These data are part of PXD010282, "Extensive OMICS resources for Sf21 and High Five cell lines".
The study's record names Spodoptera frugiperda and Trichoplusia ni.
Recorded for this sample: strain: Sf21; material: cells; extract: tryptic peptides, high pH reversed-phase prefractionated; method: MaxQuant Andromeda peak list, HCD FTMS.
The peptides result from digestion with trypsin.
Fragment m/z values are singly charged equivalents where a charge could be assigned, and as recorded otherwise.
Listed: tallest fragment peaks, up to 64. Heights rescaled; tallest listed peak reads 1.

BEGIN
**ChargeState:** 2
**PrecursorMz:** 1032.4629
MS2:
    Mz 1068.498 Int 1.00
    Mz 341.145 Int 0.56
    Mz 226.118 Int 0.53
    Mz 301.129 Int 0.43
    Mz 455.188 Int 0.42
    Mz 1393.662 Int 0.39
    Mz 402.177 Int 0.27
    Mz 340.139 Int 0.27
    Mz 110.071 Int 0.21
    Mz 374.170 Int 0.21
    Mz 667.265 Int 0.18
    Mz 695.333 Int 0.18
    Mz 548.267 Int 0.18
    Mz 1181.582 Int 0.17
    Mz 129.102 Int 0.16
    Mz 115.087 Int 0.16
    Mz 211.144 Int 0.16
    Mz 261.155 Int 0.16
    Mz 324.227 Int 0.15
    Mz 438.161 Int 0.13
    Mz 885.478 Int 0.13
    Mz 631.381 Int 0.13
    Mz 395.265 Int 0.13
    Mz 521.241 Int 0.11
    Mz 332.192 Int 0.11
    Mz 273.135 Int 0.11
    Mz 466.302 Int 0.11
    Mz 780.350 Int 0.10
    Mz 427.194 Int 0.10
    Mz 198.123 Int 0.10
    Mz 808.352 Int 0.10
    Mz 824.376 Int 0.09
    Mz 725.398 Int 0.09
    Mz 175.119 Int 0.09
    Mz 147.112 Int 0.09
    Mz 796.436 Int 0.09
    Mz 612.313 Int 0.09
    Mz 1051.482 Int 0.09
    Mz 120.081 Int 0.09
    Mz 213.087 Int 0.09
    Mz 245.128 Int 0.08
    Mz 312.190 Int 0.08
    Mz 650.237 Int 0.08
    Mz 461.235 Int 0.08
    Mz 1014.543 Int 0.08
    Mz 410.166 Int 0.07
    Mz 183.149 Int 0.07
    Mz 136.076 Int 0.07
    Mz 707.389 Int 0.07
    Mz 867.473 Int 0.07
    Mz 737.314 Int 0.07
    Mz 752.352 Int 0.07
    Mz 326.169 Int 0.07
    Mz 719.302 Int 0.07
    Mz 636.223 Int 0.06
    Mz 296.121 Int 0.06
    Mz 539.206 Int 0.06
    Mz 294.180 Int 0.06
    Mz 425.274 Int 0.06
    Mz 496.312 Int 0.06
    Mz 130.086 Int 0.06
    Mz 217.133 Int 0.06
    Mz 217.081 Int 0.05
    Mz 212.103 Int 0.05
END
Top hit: DTPQDNPDIPFEFSEANK, probability 99%
PTMs: none; Elemental formula: C90H130N22O34; Explained intensity: 48%; Bonds covered: 11 of 17; Protein: NADH dehydrogenase [ubiquinone] flavoprotein 2, mitochondrial (LOC118272875, A0A2H1VT59); Location: 36-53; Neutral mass: 2062.911 Da; Order not fixed by the main ion series: D1-T2, P3-N6, P7-D8, P10-F11
Peak annotations:
* 120.081 = immonium F
* 129.102 = y1-H2O
* 130.086 = y1-NH3
* 147.112 = y1
* 217.081 = b2
* 261.155 = y2
* 296.121 = b3-H2O
* 326.169 = int PDI
* 332.192 = y3
* 341.145 = int PQD
* 374.170 = int PFE
* 455.188 = int PQDN
* 461.235 = y4
* 521.241 = int PFEF
* 539.206 = b5-H2O
* 548.267 = y5
* 667.265 = int PQDNPD
* 695.333 = y6
* 737.314 = int PFEFSE
* 824.376 = y7
* 1068.498 = y9
* 1181.582 = y10
* 1393.662 = y12